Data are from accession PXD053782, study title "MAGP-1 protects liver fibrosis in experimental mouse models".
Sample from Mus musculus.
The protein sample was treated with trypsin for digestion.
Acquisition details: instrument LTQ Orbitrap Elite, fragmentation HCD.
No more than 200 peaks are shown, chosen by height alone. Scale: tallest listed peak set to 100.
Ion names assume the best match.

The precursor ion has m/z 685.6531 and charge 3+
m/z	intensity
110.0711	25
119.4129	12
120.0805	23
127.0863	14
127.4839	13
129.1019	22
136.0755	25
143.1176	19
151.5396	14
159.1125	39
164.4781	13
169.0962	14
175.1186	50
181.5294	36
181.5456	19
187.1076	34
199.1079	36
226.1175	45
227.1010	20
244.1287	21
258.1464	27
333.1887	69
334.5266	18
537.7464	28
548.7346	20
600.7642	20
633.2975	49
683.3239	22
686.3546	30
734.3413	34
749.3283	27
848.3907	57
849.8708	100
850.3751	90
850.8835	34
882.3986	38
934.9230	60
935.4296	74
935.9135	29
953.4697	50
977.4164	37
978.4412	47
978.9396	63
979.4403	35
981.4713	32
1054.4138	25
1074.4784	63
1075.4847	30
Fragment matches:
y_1 175.1186
y_3 333.1887
y_6 633.2975
y_7 734.3413
y_8 848.3907
y_10 1074.4784
y_10^2 537.7464
y_16^2 849.8708
y_18^2 934.9230
y_19^2 978.4412
b_2 187.1076
b_3 244.1287
b_9 882.3986
b_10 981.4713
b_2-H2O 169.0962
b_3-H2O 226.1175
a_2 159.1125
a_10 953.4697
internal PE-CO 199.1079
internal PE 227.1010
internal SGI 258.1464
y_16^2 M+1 850.3751
y_16^2 M+2 850.8835
y_18^2 M+1 935.4296
y_19^2 M+1 978.9396
y_19^2 M+2 979.4403
y_10 M+1 1075.4847
Candidate: VSGISMDVAVPENTGQDSAR + a sodium ion in place of a proton (+21.982 Da) (site open), 90%
Species: Mus musculus